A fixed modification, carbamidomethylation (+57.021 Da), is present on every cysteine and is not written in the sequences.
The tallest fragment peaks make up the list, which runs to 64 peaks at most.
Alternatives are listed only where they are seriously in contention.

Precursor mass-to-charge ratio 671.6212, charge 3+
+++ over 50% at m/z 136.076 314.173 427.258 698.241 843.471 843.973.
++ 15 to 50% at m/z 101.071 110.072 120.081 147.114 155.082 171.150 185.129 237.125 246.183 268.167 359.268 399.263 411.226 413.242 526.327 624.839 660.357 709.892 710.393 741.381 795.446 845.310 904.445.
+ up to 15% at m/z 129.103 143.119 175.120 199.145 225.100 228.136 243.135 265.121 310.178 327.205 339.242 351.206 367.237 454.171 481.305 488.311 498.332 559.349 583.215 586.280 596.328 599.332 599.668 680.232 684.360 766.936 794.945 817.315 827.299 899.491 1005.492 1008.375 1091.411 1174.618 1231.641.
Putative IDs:
  HSGGDEDFYTYGSSVTYK (0.99)
Mods: none; Calculated mass: 2011.8436 Da; Bonds covered: 12 of 17; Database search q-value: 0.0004; Organism: Zalophus californianus
Fragment assignments: 147.114 is y1; 310.178 is y2; 411.226 is y3; 684.360 is y6; 741.381 is y7; 904.445 is y8; 1005.492 is y9; 225.100 is b2; 454.171 is b5; 583.215 is b6; 698.241 is b7; 845.310 is b8; 1008.375 is b9; 129.103 is y1-18; 680.232 is b7-18; 827.299 is b8-18; 1091.411 is b10-18; 817.315 is a8; 110.072 is Imm-H; 120.081 is Imm-F; 136.076 is Imm-Y

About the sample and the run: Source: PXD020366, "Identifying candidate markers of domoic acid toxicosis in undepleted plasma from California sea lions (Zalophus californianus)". The biological material was derived from Zalophus californianus. The proteins had been digested by trypsin. Acquisition instrument: Orbitrap Fusion Lumos.